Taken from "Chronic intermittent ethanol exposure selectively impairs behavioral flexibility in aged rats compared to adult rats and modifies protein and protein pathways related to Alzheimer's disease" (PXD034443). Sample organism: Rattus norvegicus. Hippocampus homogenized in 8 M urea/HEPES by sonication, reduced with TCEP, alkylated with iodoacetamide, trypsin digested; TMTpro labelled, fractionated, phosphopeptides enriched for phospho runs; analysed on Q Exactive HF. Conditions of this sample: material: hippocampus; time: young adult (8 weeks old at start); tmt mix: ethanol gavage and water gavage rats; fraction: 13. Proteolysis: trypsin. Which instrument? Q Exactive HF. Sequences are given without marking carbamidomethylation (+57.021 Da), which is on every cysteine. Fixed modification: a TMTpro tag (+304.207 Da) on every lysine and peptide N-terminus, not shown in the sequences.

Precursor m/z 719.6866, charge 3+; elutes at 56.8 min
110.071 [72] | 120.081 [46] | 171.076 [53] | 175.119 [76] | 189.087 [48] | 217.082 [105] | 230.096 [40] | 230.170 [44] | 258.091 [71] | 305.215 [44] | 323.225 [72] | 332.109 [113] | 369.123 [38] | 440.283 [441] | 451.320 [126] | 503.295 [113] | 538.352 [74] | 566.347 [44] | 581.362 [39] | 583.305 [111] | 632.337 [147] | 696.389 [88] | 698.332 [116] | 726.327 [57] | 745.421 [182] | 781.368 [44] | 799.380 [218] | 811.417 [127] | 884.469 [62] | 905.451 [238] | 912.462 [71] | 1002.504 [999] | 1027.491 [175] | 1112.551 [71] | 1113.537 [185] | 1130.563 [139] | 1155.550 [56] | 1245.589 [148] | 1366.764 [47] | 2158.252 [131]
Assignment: TDDYLDQPCLETINR
Confidence in the match: 0.99
PTMs: only the fixed ones
Formula: C85[13C]7H146N22[15N]2O33S
Share of listed intensity explained: 61%
Bond coverage: 9 of 14
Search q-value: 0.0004
From protein: Rab GDP dissociation inhibitor alpha (Gdi1, P50398)
Protein positions: 194-208
Organism: Rattus norvegicus
Ion assignments: 1002.504 -> y8; 905.451 -> y7; 799.380 -> b4; 1113.537 -> y9-NH3; 745.421 -> y6; 1027.491 -> b6; 1245.589 -> y10; 632.337 -> y5; 1130.563 -> y9; 503.295 -> y4; 175.119 -> y1; 258.091 -> int PC; 912.462 -> b5; 1112.551 -> y9-H2O; 884.469 -> a5; 1155.550 -> b7; 305.215 -> cleaved tag; 781.368 -> b4-H2O; 230.096 -> int PC-CO